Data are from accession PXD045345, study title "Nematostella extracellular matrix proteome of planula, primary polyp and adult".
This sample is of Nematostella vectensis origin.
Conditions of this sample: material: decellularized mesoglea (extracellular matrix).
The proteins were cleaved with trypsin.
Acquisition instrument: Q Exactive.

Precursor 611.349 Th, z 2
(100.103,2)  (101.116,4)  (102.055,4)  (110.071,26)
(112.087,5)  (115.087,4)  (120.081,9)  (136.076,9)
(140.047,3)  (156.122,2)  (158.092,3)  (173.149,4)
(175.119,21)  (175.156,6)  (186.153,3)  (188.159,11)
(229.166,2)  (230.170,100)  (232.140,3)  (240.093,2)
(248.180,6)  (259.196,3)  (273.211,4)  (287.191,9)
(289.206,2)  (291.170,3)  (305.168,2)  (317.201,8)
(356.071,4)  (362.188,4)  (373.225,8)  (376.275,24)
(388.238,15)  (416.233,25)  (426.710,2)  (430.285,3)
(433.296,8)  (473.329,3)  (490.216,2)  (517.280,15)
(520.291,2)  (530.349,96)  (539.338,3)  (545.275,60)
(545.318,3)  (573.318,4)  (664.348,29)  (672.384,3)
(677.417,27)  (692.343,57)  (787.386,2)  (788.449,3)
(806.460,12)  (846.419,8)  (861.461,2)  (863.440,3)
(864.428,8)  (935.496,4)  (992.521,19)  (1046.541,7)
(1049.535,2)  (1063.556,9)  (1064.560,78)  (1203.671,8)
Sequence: [+229.1629]-GEEFPGK[+229.1629] [near certain, 99%]
Mods: a TMT 6/10/11-plex tag on the N-terminus and a TMT 6/10/11-plex tag on K7
Intensity explained: 62%
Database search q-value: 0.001
Observed mass: 1220.683 Da
Order taken from the database: none
Fragment matches: 376.275 is y1 +K[+229.1629]; 433.296 is y2 +G; 530.349 is y3 +P; 677.417 is y4 +F; 806.460 is y5 +E; 935.496 is y6 +E; 287.191 is b1 +[+229.1629]-G; 416.233 is b2 +E; 545.275 is b3 +E; 692.343 is b4 +F; 846.419 is b6 +PG; 788.449 is y5-H2O; 259.196 is a1; 388.238 is a2; 517.280 is a3; 664.348 is a4; 102.055 is imm(E); 120.081 is imm(F); 230.170 is tag ion